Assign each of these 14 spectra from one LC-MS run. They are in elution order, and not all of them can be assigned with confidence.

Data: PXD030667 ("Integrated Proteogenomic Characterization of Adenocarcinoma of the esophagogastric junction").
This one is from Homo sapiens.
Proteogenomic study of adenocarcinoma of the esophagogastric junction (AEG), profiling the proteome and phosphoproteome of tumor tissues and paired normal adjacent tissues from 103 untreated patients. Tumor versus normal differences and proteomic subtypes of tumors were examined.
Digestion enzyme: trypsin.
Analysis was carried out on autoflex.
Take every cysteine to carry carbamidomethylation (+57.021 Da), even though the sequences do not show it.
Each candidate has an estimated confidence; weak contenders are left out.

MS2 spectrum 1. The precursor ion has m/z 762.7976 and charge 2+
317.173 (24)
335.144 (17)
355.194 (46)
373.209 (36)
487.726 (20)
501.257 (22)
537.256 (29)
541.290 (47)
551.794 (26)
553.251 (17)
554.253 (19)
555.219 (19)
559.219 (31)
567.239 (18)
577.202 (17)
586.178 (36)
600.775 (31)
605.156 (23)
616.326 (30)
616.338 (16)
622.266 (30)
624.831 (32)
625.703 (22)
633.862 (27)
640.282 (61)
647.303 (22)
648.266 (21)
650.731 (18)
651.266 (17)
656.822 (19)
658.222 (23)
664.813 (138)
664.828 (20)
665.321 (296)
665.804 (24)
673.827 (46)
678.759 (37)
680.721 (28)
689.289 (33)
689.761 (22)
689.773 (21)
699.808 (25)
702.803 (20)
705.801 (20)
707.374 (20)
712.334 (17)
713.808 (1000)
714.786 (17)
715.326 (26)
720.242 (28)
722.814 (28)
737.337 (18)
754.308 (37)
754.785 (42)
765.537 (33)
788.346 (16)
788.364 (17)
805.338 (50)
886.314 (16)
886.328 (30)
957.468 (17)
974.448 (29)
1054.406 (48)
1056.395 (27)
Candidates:
1. TKS(+79.97)RS(+79.97)PS(+79.97)PAPEK (30%)
2. T(+79.97)KSRS(+79.97)PS(+79.97)PAPEK (20%)
The site of the modification is ambiguous.
Peak labels, taking the likeliest candidate:
373.21	y3
541.29	y5
805.34	y7
553.25	b4
720.24	b5
355.19	y3-H2O
707.37	y7-H3PO4
622.27	b5-H3PO4
886.33	b7-H3PO4
1054.41	b9-H3PO4
713.81	parent-H3PO4++

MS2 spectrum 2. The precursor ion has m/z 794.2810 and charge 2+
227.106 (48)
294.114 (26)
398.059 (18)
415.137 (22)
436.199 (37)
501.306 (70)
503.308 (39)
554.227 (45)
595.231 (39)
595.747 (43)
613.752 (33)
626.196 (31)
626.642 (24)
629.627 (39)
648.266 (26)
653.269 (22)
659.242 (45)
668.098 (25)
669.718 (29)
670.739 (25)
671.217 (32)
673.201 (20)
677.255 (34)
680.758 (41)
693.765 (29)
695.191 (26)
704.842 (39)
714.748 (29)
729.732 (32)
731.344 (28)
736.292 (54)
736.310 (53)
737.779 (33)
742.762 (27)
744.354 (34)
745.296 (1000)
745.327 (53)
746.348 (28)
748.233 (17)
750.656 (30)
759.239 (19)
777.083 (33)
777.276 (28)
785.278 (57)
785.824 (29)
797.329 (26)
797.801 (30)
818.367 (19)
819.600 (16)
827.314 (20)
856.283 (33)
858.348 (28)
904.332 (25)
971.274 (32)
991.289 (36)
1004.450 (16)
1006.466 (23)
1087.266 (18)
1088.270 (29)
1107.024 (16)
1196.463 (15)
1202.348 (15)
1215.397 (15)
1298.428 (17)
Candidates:
1. DS(+79.97)DGEGESDDPEKK (40%)
Peak labels:
501.31	y4
731.34	y6
1004.45	y9
653.27	y12++
398.06	b3
1087.27	b10
759.24	b8-H3PO4
1215.40	b12-H3PO4
745.30	parent-H3PO4++
785.28	parent-H2O++

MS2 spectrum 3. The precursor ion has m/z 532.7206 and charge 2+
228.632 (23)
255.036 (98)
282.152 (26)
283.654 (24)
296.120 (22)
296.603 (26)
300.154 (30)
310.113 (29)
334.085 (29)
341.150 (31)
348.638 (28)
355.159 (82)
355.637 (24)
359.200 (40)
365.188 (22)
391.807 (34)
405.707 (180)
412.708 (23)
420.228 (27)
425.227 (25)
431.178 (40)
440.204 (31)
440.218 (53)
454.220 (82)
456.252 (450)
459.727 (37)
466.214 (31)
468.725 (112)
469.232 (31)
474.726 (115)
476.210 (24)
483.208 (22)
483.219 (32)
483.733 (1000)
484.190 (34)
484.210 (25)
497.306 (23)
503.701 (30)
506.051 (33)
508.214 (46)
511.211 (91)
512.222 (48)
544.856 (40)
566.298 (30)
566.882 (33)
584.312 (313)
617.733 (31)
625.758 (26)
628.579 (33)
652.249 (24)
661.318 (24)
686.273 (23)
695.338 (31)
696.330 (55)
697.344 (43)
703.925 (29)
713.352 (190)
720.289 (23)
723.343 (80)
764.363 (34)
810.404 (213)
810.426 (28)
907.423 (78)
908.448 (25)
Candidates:
1. SS(+79.97)PEQPRPS (90%)
2. S(+79.97)SPEQPRPS (5%)
The site of the modification is ambiguous.
Peak labels, taking the likeliest candidate:
359.20	y3
456.25	y4
228.63	y4++
584.31	y5
713.35	y6
810.40	y7
405.71	y7++
255.04	b2
566.30	y5-H2O
283.65	y5-H2O++
695.34	y6-H2O
696.33	y6-NH3
440.22	y8-H3PO4++
511.21	b5-H3PO4
764.36	b7-H3PO4
483.73	parent-H3PO4++
355.16	internal-PEQ

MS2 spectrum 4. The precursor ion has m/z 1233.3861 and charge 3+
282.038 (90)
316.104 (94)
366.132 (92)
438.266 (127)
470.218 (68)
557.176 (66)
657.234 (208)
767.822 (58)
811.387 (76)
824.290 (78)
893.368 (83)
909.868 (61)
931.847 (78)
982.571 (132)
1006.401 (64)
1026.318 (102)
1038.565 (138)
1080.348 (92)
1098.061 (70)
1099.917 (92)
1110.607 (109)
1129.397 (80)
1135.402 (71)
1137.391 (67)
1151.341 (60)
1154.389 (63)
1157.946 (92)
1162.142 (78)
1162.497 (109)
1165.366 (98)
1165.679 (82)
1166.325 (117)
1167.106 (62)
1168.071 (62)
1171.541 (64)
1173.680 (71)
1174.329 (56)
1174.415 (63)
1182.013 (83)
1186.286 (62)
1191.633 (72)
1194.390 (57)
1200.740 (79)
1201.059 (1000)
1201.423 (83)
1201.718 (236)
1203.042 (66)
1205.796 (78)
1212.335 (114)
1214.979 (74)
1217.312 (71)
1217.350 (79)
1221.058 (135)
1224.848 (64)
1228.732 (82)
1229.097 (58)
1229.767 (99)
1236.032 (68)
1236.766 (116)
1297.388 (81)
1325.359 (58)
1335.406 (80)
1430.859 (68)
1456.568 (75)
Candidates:
1. KEPDDS(+79.97)RDEDEDEDES(+79.97)S(+79.97)EEDS(+79.97)EDEEPPPK (30%)
Peak labels:
438.27	y4
811.39	y7
470.22	b4
1026.32	b16++
1174.33	b18++
1135.40	b9-NH3
1200.74	parent-H3PO4+++

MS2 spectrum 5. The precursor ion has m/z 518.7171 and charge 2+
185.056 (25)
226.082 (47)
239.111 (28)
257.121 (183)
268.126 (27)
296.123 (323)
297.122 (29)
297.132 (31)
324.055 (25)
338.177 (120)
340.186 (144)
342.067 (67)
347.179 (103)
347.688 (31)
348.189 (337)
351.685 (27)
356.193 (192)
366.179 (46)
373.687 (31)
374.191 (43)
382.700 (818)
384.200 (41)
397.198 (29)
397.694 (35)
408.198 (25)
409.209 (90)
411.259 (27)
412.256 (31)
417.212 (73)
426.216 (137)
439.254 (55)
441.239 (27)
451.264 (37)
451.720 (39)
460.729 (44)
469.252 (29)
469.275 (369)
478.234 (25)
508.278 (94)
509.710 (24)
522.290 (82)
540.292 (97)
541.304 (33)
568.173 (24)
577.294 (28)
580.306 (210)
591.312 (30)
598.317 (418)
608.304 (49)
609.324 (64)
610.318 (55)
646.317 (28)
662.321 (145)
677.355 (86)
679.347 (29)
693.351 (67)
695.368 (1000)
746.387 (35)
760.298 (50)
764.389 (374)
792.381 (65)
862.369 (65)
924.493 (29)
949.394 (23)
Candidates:
1. SSS(+79.97)PELVTH (99%)
Peak labels:
257.12	y2
356.19	y3
469.28	y4
598.32	y5
695.37	y6
348.19	y6++
862.37	y7
949.39	y8
342.07	b3
568.17	b5
239.11	y2-H2O
338.18	y3-H2O
451.26	y4-H2O
580.31	y5-H2O
677.36	y6-H2O
764.39	y7-H3PO4
382.70	y7-H3PO4++
426.22	y8-H3PO4++
324.06	b3-H2O
509.71	parent-H2O++
340.19	internal-PEL
439.25	internal-PELV

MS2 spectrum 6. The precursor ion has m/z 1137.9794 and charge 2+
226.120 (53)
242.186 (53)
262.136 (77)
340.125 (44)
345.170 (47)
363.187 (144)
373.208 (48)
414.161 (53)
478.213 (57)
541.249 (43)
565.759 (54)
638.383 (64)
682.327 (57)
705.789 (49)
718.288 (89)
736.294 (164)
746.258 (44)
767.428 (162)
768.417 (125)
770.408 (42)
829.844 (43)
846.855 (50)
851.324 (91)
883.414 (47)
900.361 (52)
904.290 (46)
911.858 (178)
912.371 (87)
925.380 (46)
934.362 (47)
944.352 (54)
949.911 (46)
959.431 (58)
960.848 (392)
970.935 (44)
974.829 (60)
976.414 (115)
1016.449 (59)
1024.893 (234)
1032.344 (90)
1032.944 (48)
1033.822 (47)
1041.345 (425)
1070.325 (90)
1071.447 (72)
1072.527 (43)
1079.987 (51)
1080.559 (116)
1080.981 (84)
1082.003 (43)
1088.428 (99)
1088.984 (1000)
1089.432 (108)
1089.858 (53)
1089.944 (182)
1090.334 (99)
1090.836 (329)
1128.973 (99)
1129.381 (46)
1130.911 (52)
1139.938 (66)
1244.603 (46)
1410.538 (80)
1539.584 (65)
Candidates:
1. LLKPGEEPSEYT(+79.97)DEEDTKD (95%)
Peak labels:
262.14	y2
363.19	y3
478.21	y4
736.29	y6
851.32	y7
1032.34	y8
960.85	y16++
1024.89	y17++
638.38	b6
767.43	b7
1080.56	b10
1071.45	b18++
345.17	y3-H2O
718.29	y6-H2O
934.36	y8-H3PO4
1410.54	y12-H3PO4
705.79	y12-H3PO4++
746.26	y12-NH3++
1539.58	y13-H3PO4
911.86	y16-H3PO4++
1088.98	parent-H3PO4++
1128.97	parent-H2O++
242.19	internal-LK

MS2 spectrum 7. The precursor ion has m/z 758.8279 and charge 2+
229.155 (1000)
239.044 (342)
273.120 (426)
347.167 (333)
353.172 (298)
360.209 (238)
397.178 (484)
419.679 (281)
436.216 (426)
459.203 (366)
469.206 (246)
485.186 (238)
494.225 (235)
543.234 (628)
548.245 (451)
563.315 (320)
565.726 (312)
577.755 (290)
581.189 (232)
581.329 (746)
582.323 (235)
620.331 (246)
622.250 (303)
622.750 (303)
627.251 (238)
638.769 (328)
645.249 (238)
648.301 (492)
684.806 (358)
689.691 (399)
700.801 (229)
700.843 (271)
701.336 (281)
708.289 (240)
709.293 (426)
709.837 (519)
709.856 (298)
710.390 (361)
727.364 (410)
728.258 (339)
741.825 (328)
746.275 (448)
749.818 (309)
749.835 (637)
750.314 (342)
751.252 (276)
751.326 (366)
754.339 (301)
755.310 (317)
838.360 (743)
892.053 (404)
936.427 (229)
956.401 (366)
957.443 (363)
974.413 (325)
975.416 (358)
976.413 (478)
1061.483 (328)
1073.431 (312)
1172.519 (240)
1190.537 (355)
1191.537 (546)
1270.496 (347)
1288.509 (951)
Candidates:
1. TPESQPDT(+79.97)PPGTPL (65%)
Peak labels:
229.16	y2
581.33	y6
974.41	y9
543.23	b5
755.31	b7
1288.51	b12
563.32	y6-H2O
956.40	y9-H2O
397.18	b4-H2O
838.36	b8-H3PO4
1190.54	b12-H3PO4
1270.50	b12-H2O
709.84	parent-H3PO4++
749.84	parent-H2O++
750.31	parent-NH3++
975.42	y9 isotope

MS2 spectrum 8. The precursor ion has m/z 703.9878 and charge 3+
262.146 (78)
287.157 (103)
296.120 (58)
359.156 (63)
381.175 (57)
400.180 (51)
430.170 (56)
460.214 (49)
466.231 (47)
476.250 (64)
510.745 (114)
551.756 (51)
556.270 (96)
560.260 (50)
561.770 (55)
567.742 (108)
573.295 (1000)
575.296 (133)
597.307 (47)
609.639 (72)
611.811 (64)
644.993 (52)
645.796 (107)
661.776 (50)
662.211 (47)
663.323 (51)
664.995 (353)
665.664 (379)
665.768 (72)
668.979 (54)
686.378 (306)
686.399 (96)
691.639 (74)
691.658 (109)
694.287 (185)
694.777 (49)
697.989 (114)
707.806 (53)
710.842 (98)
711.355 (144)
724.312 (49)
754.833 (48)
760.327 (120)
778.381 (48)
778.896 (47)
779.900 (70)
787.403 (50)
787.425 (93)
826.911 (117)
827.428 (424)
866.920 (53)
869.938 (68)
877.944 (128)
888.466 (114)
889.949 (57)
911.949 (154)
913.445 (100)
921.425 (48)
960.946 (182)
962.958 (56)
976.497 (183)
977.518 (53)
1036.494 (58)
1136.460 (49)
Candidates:
1. STST(+79.97)PNVHMVSTTLPVDSR selected as M+1 (45%)
2. STS(+79.97)TPNVHMVSTTLPVDSR selected as M+1 (25%)
3. STSTPNVHMVS(+79.97)TTLPVDSR selected as M+1 (20%)
The site of the modification is ambiguous.
Peak labels, taking the likeliest candidate:
262.15	y2
476.25	y4
573.30	y5
287.16	y5++
686.38	y6
787.43	y7
888.47	y8
778.38	y14++
826.91	y15++
960.95	y17++
567.74	b10++
661.78	b12++
556.27	y5-NH3
911.95	y17-H3PO4++
359.16	b4-H3PO4
1036.49	b10-H3PO4
663.32	b13-H3PO4++
760.33	b14-NH3++
697.99	parent-NH3+++

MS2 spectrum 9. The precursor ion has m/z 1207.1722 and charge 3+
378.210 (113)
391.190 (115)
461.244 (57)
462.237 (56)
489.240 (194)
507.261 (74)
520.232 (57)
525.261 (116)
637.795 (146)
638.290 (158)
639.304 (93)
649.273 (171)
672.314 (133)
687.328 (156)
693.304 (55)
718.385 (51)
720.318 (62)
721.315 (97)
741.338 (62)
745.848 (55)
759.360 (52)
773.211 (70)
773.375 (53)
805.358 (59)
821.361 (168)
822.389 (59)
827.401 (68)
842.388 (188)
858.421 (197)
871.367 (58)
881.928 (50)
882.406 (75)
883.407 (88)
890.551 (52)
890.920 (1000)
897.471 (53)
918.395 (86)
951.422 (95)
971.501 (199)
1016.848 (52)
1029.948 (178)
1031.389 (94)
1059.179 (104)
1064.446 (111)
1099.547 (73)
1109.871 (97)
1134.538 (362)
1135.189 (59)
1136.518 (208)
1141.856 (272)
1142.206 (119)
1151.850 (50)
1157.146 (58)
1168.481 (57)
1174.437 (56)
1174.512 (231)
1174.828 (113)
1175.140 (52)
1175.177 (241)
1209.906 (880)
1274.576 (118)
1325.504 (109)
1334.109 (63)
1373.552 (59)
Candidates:
1. APVSSTESVIQS(+79.97)NT(+79.97)PT(+79.97)PPPSQPLNETAEEESR (85%)
Peak labels:
391.19	y3
520.23	y4
649.27	y5
720.32	y6
821.36	y7
1064.45	y9
1274.58	y11
637.80	y11++
842.39	y15++
890.92	y16++
1029.95	y18++
672.31	b7
759.36	b8
858.42	b9
971.50	b10
1099.55	b11
693.30	y12-NH3++
881.93	y16-H2O++
882.41	y16-NH3++
1168.48	y20-H2O++
525.26	b6-H2O
741.34	b8-H2O
1174.51	parent-H3PO4+++

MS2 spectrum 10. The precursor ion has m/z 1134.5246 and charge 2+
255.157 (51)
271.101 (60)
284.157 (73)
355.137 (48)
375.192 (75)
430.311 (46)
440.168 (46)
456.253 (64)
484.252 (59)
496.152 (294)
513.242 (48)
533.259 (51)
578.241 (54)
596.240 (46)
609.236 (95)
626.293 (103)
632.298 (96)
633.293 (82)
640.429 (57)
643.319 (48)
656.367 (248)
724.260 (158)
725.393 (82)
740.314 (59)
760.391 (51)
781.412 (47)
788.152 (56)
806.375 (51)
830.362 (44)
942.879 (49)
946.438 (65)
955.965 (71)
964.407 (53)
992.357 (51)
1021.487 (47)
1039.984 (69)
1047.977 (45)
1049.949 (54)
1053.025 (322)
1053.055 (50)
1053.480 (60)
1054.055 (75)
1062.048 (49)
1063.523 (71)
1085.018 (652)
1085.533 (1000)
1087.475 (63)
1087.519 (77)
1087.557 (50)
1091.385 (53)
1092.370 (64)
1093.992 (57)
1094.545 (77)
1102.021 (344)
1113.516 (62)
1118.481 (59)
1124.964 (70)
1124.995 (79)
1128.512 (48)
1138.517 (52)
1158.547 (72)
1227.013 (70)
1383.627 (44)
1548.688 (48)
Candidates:
1. RGS(+79.97)DIDNPTLTVM(+15.99)DISPPSR selected as M+1 (85%)
Peak labels:
456.25	y4
656.37	y6
496.15	b4
609.24	b5
724.26	b6
740.31	b13-NH3++
1085.02	parent-H3PO4++
1102.02	parent-CH4SO++

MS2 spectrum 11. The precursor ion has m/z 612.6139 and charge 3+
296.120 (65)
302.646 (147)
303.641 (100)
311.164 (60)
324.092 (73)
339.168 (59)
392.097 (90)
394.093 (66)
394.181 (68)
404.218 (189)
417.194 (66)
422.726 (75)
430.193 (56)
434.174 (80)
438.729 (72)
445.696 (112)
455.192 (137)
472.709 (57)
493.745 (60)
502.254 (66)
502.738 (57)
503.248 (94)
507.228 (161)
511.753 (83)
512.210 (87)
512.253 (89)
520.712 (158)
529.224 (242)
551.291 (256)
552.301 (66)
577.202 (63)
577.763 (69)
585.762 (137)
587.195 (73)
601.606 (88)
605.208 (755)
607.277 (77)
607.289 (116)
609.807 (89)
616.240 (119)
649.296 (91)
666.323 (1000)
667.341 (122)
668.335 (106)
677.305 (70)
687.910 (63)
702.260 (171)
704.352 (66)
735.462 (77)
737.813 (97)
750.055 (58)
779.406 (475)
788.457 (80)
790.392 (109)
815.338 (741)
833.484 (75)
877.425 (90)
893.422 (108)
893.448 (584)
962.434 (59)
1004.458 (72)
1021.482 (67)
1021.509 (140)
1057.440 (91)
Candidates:
1. S(+79.97)HSVGGPLQNIDFTQR (50%)
2. SHS(+79.97)VGGPLQNIDFTQR (50%)
The site of the modification is ambiguous.
Peak labels, taking the likeliest candidate:
404.22	y3
551.29	y4
666.32	y5
779.41	y6
893.45	y7
1021.51	y8
392.10	b3
605.21	b6
702.26	b7
815.34	b8
1057.44	b10
529.22	b10++
585.76	b11++
649.30	y5-NH3
502.25	y8-H2O++
502.74	y8-NH3++
507.23	b6-H3PO4
587.20	b6-H2O
302.65	b7-H3PO4++
520.71	b10-NH3++

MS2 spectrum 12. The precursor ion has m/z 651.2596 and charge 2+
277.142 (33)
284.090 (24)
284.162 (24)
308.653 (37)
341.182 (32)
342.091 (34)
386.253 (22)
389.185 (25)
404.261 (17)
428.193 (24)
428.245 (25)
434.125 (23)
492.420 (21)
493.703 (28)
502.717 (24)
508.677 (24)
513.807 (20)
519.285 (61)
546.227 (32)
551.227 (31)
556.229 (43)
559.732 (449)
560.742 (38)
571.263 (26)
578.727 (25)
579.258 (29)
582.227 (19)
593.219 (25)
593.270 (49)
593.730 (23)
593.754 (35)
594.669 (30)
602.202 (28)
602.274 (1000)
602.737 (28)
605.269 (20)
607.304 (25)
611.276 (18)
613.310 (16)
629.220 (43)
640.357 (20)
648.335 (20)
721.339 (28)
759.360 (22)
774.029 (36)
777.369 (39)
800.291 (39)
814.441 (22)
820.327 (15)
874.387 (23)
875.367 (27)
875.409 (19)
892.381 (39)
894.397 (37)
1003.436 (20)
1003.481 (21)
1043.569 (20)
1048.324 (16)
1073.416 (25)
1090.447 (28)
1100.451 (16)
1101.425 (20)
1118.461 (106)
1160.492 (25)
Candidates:
1. LS(+79.97)EDEEDTKR (99%)
Peak labels:
404.26	y3
519.29	y4
648.34	y5
777.37	y6
389.19	y6++
892.38	y7
386.25	y3-H2O
759.36	y6-H2O
874.39	y7-H2O
875.37	y7-NH3
1003.44	y8-H2O
502.72	y8-NH3++
1090.45	y9-H3PO4
556.23	b5-H3PO4
800.29	b7-H3PO4
602.27	parent-H3PO4++

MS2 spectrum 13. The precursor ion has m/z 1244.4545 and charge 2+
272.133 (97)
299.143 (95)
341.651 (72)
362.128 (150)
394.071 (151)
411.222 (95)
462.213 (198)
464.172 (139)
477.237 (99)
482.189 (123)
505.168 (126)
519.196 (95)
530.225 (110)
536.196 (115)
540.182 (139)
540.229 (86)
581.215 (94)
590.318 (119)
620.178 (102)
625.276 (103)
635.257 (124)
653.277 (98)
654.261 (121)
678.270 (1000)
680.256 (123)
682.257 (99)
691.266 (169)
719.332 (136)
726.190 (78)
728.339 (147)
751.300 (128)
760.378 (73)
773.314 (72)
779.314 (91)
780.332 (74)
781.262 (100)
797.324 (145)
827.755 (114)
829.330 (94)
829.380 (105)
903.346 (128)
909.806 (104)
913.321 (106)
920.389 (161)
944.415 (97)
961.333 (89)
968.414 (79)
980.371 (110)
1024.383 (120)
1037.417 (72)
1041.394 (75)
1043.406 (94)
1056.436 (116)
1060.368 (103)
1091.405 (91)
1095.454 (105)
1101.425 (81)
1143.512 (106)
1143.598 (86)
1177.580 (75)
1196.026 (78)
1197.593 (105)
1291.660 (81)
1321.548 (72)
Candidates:
1. S(+79.97)N(+0.98)SSYLGSDEMGSGDELPCDMR (30%)
2. S(+79.97)NSSYLGSDEMGSGDELPCDMR selected as M+1 (10%)
3. SNSSYLGSDEMGS(+79.97)GDELPCDMR selected as M+1 (10%)
Peak labels, taking the likeliest candidate:
581.22	y4
678.27	y5
920.39	y7
635.26	b6-H3PO4
779.31	b8-H3PO4

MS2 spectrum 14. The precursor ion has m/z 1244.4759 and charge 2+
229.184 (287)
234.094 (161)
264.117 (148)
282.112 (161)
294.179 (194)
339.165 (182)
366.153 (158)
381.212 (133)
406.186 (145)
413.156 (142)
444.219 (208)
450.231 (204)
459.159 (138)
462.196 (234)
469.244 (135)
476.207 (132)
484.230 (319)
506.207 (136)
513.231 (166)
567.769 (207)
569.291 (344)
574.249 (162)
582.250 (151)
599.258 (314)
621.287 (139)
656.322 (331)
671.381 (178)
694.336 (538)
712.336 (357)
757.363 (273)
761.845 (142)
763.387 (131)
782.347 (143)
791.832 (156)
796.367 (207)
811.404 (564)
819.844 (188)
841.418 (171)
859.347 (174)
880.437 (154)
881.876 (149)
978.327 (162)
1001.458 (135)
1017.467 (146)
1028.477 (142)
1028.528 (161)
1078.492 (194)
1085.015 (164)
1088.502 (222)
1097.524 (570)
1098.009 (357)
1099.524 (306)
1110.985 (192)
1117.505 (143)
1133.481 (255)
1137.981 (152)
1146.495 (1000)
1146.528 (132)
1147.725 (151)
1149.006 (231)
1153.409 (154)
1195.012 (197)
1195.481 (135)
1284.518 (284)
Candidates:
1. HGSMVSLVS(+79.97)GAS(+79.97)GYS(+79.97)ATSTSSFK (85%)
2. HGSMVSLVS(+79.97)GASGY(+79.97)S(+79.97)ATSTSSFK (5%)
The site of the modification is ambiguous.
Peak labels, taking the likeliest candidate:
294.18	y2
381.21	y3
569.29	y5
656.32	y6
757.36	y7
282.11	b3
413.16	b4
599.26	b6
712.34	b7
811.40	b8
450.23	y4-H2O
1117.51	y11-H3PO4
1284.52	y12-H3PO4
694.34	b7-H2O
880.44	b9-H3PO4
1195.48	parent-H3PO4++